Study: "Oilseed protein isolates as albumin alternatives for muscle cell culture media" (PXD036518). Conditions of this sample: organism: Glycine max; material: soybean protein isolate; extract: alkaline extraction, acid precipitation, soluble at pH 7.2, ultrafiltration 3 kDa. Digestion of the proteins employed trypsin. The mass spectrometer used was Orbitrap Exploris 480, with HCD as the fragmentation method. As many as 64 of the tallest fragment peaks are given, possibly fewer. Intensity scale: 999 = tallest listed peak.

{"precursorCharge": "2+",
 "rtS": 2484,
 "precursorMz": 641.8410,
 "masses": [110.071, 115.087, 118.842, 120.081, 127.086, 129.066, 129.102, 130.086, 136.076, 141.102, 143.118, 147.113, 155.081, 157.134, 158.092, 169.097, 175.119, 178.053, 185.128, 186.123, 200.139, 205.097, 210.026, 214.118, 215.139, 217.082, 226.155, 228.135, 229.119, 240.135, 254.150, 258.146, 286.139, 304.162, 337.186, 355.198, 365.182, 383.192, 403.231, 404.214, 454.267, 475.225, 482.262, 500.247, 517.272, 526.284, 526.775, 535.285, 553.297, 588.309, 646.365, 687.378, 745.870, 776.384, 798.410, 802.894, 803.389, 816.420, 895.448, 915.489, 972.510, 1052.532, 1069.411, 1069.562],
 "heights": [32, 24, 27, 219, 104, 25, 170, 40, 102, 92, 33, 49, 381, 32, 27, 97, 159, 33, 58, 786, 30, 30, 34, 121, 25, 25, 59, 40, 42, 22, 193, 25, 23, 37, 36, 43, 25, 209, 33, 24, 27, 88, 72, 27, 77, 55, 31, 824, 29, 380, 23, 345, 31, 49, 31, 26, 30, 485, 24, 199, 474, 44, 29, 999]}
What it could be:
1. NVPGVEVANVER - 0.99
PTMs: none; Formula: C54H91N17O19; Theoretical neutral mass: 1281.6677 Da; Precursor error: -0.2 ppm; Matched intensity: 78%; Cleavages seen: 10 of 11; Precursor neutral mass: 1281.667 Da
Ion assignments: [(127.086, "internal PG-CO"), (155.081, "internal PG"), (158.092, "y_1-NH3"), (175.119, "y_1"), (186.123, "a_2"), (214.118, "b_2"), (229.119, "internal VE"), (254.150, "internal VPG"), (286.139, "internal GVE"), (304.162, "y_2"), (383.192, "internal PGVE"), (403.231, "y_3"), (482.262, "internal PGVEV"), (500.247, "y_4-NH3"), (517.272, "y_4"), (526.284, "y_10-H2O^2"), (526.775, "y_10-NH3^2"), (535.285, "y_10^2"), (553.297, "internal PGVEVA"), (588.309, "y_5"), (687.378, "y_6"), (798.410, "y_7-H2O"), (816.420, "y_7"), (915.489, "y_8"), (972.510, "y_9"), (1052.532, "y_10-NH3"), (1069.562, "y_10")]